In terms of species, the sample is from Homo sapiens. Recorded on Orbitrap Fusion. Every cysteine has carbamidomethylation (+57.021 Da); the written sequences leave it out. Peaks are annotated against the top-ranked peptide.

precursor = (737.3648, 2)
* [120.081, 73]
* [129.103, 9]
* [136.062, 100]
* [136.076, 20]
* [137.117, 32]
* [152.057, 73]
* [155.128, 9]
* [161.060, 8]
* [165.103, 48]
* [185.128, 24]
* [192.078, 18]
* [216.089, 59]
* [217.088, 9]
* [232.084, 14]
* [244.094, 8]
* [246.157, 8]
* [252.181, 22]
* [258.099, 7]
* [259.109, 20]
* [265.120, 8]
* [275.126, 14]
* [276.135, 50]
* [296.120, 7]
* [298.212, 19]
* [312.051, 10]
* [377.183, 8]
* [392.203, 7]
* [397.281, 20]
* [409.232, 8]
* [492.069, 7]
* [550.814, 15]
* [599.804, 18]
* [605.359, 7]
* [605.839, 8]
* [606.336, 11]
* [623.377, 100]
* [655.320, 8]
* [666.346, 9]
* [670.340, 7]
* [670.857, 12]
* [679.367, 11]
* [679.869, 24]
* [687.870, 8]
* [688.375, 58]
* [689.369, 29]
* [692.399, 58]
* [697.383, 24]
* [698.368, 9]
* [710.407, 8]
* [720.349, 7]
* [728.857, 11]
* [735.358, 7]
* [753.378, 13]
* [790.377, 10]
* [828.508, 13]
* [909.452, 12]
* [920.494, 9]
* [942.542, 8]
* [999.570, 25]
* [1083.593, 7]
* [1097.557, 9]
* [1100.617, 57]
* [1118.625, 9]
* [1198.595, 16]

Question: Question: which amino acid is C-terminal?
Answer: R, arginine.

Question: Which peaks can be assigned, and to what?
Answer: 185.128: y1 | 298.212: y2 | 397.281: y3 | 623.377: y5 | 790.377: y6 | 1097.557: y9 | 1198.595: y10 | 599.804: y10++ | 276.135: b2 | 377.183: b3 | 692.399: y6-H3PO4 | 828.508: y7-H3PO4 | 909.452: y7-NH3 | 999.570: y9-H3PO4 | 1100.617: y10-H3PO4 | 550.814: y10-H3PO4++ | 655.320: y11-NH3++ | 259.109: b2-NH3 | 666.346: b6-H2O | 753.378: b7-H3PO4 | 688.375: prec-H3PO4++ | 728.857: prec-NH3++ | 409.232: internal-TGNK(+8) | 120.081: F immonium

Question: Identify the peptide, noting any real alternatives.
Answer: FQTGNK(+8)S(ph)PEVLR(+10), probability 0.99

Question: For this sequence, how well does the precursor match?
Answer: Error in ppm: +0.5 (calculated m/z 737.3645).